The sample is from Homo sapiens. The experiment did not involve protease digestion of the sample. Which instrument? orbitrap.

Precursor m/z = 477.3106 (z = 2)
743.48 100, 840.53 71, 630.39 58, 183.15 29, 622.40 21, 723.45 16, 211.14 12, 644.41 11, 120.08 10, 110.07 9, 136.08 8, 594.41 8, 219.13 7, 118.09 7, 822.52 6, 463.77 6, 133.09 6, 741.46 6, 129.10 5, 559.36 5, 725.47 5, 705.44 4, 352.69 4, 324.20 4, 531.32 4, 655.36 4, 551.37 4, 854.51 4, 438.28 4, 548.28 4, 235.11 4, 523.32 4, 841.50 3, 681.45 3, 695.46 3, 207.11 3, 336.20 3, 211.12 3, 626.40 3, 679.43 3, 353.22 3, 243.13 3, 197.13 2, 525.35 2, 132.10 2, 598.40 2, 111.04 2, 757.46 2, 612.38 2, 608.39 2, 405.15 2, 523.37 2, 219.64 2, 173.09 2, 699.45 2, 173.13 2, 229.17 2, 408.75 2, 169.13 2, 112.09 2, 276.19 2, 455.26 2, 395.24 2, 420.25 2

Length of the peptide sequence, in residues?
It contains 9 residues.

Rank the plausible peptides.
LPLARIATV (near certain, 98%)

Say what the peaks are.
118.09 [y(1) +V], 219.13 [y(2) +T], 559.36 [y(5) +RIA], 630.39 [y(6) +A], 743.48 [y(7) +L], 840.53 [y(8) +P], 211.14 [b(2) +LP], 551.37 [b(5) +LAR], 276.19 [b(5)++], 612.38 [y(6)-H2O], 725.47 [y(7)-H2O], 822.52 [y(8)-H2O], 183.15 [a(2)], 523.37 [a(5)], 173.09 [AT internal], 438.28 [PLAR internal], 622.40 [PLARIA internal], 112.09 [Imm-R-NH3]

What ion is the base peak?
m/z 743.48 corresponds to y(7), i.e. the last 7 residues (LARIATV), charge 1+.

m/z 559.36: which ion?
m/z 559.36 represents y(5), namely the last 5 residues (RIATV), charge 1+.

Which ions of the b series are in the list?
b2 and b5.